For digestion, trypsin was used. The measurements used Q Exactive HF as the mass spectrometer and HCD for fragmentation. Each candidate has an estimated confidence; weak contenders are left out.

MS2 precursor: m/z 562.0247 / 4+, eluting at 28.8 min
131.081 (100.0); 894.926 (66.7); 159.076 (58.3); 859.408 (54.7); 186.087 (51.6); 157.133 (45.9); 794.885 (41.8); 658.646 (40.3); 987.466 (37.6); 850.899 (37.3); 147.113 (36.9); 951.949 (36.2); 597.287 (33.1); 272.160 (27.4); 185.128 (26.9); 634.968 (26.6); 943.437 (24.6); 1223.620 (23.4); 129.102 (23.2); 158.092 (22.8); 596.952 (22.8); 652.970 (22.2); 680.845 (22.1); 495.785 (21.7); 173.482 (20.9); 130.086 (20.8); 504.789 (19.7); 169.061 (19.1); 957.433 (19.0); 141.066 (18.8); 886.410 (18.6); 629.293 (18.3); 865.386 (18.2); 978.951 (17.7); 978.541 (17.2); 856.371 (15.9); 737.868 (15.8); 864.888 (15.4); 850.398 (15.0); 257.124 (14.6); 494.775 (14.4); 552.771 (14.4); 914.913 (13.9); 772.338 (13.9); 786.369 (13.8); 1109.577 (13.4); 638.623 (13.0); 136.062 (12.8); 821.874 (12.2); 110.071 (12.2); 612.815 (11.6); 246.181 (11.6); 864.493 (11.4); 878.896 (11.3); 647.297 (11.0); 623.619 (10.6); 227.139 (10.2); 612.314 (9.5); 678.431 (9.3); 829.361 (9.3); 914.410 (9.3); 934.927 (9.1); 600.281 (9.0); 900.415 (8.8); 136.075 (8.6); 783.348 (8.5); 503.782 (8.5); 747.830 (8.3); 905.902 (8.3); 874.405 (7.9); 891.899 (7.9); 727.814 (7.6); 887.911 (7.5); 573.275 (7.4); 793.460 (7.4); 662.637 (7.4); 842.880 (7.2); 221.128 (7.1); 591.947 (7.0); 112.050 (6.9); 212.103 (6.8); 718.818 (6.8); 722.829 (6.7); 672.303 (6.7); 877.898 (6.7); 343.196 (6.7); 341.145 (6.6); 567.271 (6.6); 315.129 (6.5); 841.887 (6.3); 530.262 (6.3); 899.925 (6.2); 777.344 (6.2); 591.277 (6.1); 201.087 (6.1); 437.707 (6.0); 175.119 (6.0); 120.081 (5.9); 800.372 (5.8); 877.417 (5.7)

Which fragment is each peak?
147.113 y1 +K
246.181 y2 +V
678.431 y5 +RLY
793.460 y6 +D
864.493 y7 +A
978.541 y8 +N
1109.577 y9 +M
1223.620 y10 +N
612.314 y10^2
680.845 y11^2 +H
737.868 y12^2 +N
794.885 y13^2 +N
530.262 y13^3
859.408 y14^2 +E
573.275 y14^3
894.926 y15^2 +A
596.952 y15^3
951.949 y16^2 +N
634.968 y16^3
987.466 y17^2 +A
658.646 y17^3
159.076 b2 +SA
272.160 b3 +I
343.196 b4 +A
129.102 y1-18
130.086 y1-17
786.369 y13-17^2
850.398 y14-18^2
850.899 y14-17^2
886.410 y15-17^2
943.437 y16-17^2
978.951 y17-17^2
141.066 b2-18
131.081 a2
157.133 internal AI-28
158.092 internal AN-28
185.128 internal AI
186.087 internal AN
201.087 internal AE
257.124 internal ANA
315.129 internal NAE
110.071 imm(H)
136.075 imm(Y)
597.287 y15^3 isotope
612.815 y10^2 isotope

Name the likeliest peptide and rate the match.
- SAIANAENNHNMNADRLYVK [confident]

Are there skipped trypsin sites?
1 altogether: after R16.

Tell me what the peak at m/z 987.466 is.
The peak at m/z 987.466 belongs to y17^2, i.e. the last 17 residues (ANAENNHNMNADRLYVK), charge 2+.

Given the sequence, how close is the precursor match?
Theory gives m/z 562.0249; the error is then -0.4 ppm.